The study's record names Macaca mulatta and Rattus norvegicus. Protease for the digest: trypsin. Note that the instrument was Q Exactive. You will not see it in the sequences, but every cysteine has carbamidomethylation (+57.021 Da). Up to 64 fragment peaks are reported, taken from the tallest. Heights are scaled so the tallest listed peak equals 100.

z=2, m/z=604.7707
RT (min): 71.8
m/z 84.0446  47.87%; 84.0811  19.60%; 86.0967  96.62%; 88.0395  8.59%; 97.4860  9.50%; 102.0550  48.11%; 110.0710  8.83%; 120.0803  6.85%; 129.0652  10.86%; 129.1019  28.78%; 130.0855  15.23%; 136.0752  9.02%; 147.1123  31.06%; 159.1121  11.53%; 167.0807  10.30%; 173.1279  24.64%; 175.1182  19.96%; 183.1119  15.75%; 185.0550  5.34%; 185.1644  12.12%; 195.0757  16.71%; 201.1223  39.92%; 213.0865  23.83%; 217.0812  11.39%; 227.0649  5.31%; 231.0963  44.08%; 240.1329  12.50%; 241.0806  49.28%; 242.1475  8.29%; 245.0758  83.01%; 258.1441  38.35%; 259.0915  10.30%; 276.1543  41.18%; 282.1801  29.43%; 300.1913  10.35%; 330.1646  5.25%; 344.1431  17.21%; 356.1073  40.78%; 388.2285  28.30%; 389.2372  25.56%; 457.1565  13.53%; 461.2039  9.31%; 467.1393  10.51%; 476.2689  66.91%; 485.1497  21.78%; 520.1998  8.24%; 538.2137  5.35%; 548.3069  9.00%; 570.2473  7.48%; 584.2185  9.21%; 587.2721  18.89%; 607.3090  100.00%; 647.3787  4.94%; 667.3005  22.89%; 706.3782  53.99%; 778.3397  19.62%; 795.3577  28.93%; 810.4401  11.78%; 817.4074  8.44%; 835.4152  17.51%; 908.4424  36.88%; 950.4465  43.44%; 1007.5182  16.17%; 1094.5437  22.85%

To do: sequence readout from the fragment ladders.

Precursor at m/z 604.7707 and 2+, hence neutral mass 1207.527 Da.

In the y series, reading runs from the C-terminus and begins at water plus a proton (19.018):
y1 147.1123: +128.0945 = K
y2 276.1543: +129.0420 = E
y3 389.2372: +113.0829 = L/I
y4 476.2689: +87.0317 = S
y5 607.3090: +131.0401 = M
y6 706.3782: +99.0692 = V
y7 835.4152: +129.0370 = E
y8 950.4465: +115.0313 = D
Going from the last y ion to the whole peptide (MH+): 258.09 = perhaps E + E

Partial sequence: (258.09 Da)DEVMSLEK. Leu and Ile weigh the same, so both are written L.

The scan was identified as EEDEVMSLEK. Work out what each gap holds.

Gap 258.09 -> EE (258.085)
Calculated mass 1207.528 Da; observed 1207.527 Da.

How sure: 99%
What each peak is:
| m/z | ion |
|---|---|
| 84.0446 | imm E-H2O |
| 84.0811 | imm K-NH3 |
| 86.0967 | imm L/I |
| 88.0395 | imm D |
| 102.0550 | a1 |
| 129.1019 | y1-H2O |
| 130.0855 | y1-NH3 |
| 147.1123 | y1 |
| 173.1279 | internal-SL-CO |
| 183.1119 | internal-SL-H2O |
| 201.1223 | internal-SL |
| 217.0812 | internal-ED-CO |
| 227.0649 | internal-ED-H2O |
| 231.0963 | a2 |
| 241.0806 | b2-H2O |
| 245.0758 | internal-ED |
| 258.1441 | y2-H2O |
| 259.0915 | b2 |
| 276.1543 | y2 |
| 330.1646 | internal-SLE |
| 344.1431 | internal-DEV |
| 356.1073 | b3-H2O |
| 389.2372 | y3 |
| 461.2039 | internal-MSLE |
| 476.2689 | y4 |
| 485.1497 | b4-H2O |
| 584.2185 | b5-H2O |
| 607.3090 | y5 |
| 706.3782 | y6 |
| 817.4074 | y7-H2O |
| 835.4152 | y7 |
| 950.4465 | y8 |